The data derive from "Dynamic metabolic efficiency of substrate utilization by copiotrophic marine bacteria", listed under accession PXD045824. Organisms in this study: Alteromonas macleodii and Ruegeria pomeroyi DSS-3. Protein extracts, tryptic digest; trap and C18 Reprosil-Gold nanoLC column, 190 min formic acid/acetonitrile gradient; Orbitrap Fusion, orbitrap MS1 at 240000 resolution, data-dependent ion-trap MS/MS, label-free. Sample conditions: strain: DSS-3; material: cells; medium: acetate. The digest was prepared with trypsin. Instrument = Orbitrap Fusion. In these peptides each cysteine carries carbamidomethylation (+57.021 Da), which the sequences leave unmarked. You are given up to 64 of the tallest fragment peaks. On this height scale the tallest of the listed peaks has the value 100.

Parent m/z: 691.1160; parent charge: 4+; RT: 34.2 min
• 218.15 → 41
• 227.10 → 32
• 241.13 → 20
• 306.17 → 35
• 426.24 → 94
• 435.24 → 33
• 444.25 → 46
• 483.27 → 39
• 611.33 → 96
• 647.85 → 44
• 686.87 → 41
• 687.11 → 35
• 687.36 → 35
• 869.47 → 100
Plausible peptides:
1. TRPQQPTQTAETKPEAKPEAKPEAK: probable, 90%
Chemical formula: C118H197N35O41 | Monoisotopic mass: 2760.4406 Da | Share of listed intensity explained: 90% | Protein: TonB domain protein, putative (SPO3110, Q5LNU3) | Order not shown by the fragments: T1-Q4, P6-K13, P14-K17, P18-K21, P22-E23, A24-K25
Annotation:
m/z 218.15: y2 +AK
m/z 444.25: y4 +PE
m/z 869.47: y8
m/z 435.24: y8^2
m/z 647.85: y12^2
m/z 483.27: b4
m/z 611.33: b5 +Q
m/z 306.17: b5^2
m/z 426.24: y4-H2O
m/z 241.13: b2-NH3
m/z 686.87: prec-NH3^4
m/z 227.10: int. PE